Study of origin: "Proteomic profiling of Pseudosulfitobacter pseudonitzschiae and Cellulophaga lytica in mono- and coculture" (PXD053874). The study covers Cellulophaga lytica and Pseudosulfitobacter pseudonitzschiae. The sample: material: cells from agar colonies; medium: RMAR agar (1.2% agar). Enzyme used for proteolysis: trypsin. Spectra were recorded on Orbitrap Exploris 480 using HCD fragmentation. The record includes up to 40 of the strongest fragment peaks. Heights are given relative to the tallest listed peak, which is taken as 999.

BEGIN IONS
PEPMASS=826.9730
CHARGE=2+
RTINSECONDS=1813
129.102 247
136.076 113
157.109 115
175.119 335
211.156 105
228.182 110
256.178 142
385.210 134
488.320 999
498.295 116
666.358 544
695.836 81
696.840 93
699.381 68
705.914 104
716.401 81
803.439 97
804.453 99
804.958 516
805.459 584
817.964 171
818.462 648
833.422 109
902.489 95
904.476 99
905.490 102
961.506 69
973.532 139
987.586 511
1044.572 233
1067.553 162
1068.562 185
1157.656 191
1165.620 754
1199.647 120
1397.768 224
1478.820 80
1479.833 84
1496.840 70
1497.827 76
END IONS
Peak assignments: y1 = 175.119, y4 = 488.320, y9 = 987.586, y13 = 1397.768, y13++ = 699.381, y14 = 1496.840, b2 = 256.178, b6 = 666.358, b11 = 1165.620, b14 = 1478.820, y1-H2O = 157.109, a2 = 228.182, precursor-H2O++ = 817.964, precursor-NH3++ = 818.462, b14 isotope = 1479.833
Leading candidate: RVPTPDVSVVDLTVR (90%)
Mods: none; Explained intensity: 55%; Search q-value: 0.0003; Source protein: Glyceraldehyde-3-phosphate dehydrogenase (Celly_2598, F0R9S0); Position in protein: 233-247; Protein's organism: Cellulophaga lytica; Specificity: one end was not made by the enzyme